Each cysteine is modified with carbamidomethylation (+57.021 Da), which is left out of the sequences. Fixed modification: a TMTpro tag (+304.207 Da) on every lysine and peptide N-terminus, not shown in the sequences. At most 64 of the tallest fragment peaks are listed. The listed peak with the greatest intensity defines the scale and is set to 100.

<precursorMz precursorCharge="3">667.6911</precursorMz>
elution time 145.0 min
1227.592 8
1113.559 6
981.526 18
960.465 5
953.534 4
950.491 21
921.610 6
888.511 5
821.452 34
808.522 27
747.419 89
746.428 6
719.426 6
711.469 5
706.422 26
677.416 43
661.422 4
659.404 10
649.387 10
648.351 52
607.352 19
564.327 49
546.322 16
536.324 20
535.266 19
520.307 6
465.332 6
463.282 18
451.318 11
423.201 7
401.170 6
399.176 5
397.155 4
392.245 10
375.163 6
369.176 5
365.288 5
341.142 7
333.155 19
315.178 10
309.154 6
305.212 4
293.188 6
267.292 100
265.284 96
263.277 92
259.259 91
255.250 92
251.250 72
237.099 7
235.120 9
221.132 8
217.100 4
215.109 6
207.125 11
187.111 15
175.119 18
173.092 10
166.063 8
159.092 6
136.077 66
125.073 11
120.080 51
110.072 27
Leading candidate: SATLPNYEDVATFLR
Certainty: near certain
Elemental formula: C84[13C]7H142N20[15N]2O28; Theoretical neutral mass: 2000.0539 Da; Error: -1.2 ppm; Observed mass: 2000.051 Da; Termini: one end was not made by the enzyme; Order not shown by the fragments: T12-L14
Peak annotations: 120.080 imm. F; 136.077 imm. Y; 175.119 y1; 305.212 tag ion; 375.163 int. PNY; 392.245 b1; 463.282 b2; 536.324 y4; 546.322 b3-H2O; 564.327 b3; 607.352 y5; 659.404 b4-H2O; 677.416 b4; 706.422 y6; 821.452 y7; 888.511 b6; 950.491 y8; 1113.559 y9; 1227.592 y10

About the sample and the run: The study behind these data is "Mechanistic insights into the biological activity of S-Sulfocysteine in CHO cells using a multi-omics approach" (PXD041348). The sample was sourced from Cricetulus griseus. Sample conditions: run type: fraction series; strain: CHO-K1 GS; material: cells; extract: tryptic peptides, high pH reversed-phase fraction; fraction: fraction 3. The protein sample was treated with trypsin for digestion. Mass spectrometer used: timsTOF Pro.